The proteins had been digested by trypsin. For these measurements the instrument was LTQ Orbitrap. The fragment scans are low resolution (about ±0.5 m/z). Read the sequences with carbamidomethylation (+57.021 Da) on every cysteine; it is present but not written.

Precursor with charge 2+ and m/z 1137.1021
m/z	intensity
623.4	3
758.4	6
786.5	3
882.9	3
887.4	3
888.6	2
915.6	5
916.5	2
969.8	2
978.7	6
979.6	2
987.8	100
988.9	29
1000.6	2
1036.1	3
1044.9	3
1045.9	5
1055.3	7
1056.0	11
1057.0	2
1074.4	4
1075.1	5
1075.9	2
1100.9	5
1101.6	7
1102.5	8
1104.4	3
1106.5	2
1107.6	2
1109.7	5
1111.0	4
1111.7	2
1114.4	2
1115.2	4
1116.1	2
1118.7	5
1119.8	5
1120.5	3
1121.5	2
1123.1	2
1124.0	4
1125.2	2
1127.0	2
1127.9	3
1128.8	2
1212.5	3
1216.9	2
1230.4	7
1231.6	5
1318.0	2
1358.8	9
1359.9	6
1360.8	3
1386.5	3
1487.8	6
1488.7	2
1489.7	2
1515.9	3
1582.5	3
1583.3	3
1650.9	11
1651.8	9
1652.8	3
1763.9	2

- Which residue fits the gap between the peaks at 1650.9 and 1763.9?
  The spacing comes out at 113.0. That corresponds to leucine or isoleucine (L/I), residue mass 113.1.

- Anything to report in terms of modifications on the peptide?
  No, there is none to report.

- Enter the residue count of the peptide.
  19 residues.

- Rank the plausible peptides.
  ALDPLLYEKETLEYFSTLK
Certainty: near certain, 99%
Could also be: none found

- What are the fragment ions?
  - y16²⁺, 987.8
- y13, 1650.9
- y13 iso1, 1651.8
- y11, 1358.8
- y12, 1487.8
- y11 iso1, 1359.9
- b8, 915.6
- y7, 887.4
- b7, 786.5
- b13, 1515.9
- b6, 623.4
- y12 iso1, 1488.7
- y14, 1763.9
- b8 iso1, 916.5
- y8, 1000.6
- y7 iso1, 888.6